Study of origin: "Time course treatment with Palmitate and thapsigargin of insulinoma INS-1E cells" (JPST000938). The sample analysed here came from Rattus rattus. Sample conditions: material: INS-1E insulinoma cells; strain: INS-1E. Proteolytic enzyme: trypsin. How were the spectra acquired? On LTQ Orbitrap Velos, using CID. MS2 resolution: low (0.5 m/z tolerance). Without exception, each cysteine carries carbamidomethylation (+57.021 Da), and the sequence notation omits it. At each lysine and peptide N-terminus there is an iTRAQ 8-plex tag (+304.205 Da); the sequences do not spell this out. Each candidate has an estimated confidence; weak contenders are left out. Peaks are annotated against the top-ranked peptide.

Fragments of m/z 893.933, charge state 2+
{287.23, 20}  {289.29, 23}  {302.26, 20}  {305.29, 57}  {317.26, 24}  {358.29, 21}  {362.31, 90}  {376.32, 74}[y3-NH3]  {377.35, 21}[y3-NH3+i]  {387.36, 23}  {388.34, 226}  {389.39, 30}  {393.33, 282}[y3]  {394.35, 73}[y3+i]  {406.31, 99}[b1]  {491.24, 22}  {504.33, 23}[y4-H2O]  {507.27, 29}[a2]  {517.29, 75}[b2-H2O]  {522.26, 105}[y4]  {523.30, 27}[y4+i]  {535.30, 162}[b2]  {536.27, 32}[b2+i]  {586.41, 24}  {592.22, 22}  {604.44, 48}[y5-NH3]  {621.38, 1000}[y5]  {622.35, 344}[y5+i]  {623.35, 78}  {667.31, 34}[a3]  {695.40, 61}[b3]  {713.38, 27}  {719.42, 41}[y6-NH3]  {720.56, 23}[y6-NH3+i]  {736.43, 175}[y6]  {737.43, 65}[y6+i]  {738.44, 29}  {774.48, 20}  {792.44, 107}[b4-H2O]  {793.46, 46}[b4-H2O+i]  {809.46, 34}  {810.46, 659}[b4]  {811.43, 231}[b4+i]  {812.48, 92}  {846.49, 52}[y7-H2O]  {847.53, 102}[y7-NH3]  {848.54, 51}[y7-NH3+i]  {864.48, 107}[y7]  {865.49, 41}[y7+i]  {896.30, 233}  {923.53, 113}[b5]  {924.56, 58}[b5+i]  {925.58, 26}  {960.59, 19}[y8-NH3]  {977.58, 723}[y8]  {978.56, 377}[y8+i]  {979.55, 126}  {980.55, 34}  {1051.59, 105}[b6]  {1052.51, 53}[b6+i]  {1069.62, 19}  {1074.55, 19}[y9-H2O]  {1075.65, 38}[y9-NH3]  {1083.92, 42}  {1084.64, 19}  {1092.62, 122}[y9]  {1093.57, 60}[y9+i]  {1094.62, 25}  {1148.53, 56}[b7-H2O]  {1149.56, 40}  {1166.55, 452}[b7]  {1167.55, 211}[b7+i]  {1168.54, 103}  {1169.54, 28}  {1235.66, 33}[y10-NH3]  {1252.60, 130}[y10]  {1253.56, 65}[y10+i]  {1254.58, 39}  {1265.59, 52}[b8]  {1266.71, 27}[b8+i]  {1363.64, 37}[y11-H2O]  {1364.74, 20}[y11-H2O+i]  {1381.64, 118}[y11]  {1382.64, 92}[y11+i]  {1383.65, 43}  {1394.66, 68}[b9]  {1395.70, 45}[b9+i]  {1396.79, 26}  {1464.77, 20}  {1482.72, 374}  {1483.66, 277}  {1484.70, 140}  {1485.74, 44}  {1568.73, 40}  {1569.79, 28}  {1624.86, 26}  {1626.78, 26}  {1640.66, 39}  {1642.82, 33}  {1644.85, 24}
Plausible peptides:
#1 TECDIQDVEFAR, 99%
Theoretical neutral mass: 1785.8510 Da | Intensity explained: 73% | Source protein: Coronin-7 (Coro7, O35828) | Protein positions: 785-796